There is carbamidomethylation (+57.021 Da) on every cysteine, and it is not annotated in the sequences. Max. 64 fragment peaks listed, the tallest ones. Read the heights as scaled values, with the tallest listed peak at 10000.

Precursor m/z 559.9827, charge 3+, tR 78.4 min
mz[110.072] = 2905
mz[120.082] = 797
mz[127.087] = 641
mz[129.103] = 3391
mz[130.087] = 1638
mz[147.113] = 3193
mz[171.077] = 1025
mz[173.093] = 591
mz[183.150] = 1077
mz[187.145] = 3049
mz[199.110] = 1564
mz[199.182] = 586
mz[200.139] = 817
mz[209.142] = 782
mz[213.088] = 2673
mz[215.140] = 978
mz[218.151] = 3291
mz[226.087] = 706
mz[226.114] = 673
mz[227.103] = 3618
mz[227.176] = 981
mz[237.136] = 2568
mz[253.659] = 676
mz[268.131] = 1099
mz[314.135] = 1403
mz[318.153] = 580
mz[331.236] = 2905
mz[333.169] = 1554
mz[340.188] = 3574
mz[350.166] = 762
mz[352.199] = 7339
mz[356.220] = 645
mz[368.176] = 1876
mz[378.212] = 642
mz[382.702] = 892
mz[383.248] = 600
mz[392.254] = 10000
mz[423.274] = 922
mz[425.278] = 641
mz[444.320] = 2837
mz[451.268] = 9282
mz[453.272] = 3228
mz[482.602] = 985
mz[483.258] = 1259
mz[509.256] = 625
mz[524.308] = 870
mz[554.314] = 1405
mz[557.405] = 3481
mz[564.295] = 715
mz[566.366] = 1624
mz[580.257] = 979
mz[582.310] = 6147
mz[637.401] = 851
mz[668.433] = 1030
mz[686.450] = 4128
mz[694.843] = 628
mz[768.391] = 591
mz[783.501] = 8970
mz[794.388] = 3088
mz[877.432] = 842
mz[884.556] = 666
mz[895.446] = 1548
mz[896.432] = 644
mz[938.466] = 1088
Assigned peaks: {"147.113": "y1", "218.151": "y2", "331.236": "y3", "444.320": "y4", "557.405": "y5", "686.450": "y6", "783.501": "y7", "392.254": "y7++", "884.556": "y8", "215.140": "b2", "352.199": "b3", "451.268": "b4", "582.310": "b5", "340.188": "b6++", "794.388": "b7", "895.446": "b8", "129.103": "y1-H2O", "130.087": "y1-NH3", "200.139": "y2-H2O", "668.433": "y6-H2O", "383.248": "y7-H2O++", "564.295": "b5-H2O", "877.432": "b8-H2O", "187.145": "a2", "423.274": "a4", "554.314": "a5", "199.110": "TP internal", "199.182": "IL-CO internal", "209.142": "HV-CO internal", "213.088": "PD internal", "227.103": "PE internal", "227.176": "IL internal", "237.136": "HV internal", "314.135": "PDT internal", "356.220": "EIL internal", "368.176": "HVM internal", "453.272": "PEIL internal", "110.072": "immonium H"}
ID: TIHVMPDTPEILLAK
Posterior probability: 0.99
Chemical formula: C76H128N18O22S; Error: +5.4 ppm; Matched intensity: 83%; Observed mass: 1676.926 Da

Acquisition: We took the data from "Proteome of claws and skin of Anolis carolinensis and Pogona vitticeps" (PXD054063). The study's record names Anolis carolinensis and Pogona vitticeps. Conditions of this sample: material: back skin. The protease used was trypsin. The mass spectrometer used was Orbitrap Exploris 480, with HCD as the fragmentation method.